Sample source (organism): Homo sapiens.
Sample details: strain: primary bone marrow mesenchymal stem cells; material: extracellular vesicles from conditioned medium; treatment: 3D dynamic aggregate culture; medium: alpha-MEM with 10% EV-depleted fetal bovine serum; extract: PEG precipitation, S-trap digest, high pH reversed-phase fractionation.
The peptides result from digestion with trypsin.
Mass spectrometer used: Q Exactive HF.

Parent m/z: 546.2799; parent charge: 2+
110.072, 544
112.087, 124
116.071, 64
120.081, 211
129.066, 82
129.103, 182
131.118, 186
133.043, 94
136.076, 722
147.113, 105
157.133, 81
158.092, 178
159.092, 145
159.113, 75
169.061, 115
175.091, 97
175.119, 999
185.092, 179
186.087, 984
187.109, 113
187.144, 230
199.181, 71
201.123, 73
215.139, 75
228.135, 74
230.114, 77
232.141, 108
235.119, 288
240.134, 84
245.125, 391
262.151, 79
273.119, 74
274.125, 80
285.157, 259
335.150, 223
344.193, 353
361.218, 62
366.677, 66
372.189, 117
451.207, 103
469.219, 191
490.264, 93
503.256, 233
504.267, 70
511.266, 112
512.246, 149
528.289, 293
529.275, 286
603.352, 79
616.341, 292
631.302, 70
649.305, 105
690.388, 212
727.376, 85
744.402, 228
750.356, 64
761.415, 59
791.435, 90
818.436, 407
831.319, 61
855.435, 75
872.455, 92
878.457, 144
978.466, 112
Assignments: 175.119 = y1; 490.264 = y4; 603.352 = y5; 690.388 = y6; 761.415 = y7; 818.436 = y8; 978.466 = y9; 274.125 = b2; 158.092 = y1-NH3; 273.119 = y2-NH3; 744.402 = y7-NH3; 112.087 = R-NH3 immonium; 133.043 = C(cam) immonium
ID: LC[+57.0215]GASLISDR (99%)
Mods: carbamidomethylation on C2; Precursor mass error: +1.1 ppm; Explained intensity: 23%; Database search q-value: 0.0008; Precursor neutral mass: 1090.545 Da; Specificity: one end was not made by the enzyme; Residues the ladder does not order: I7-D9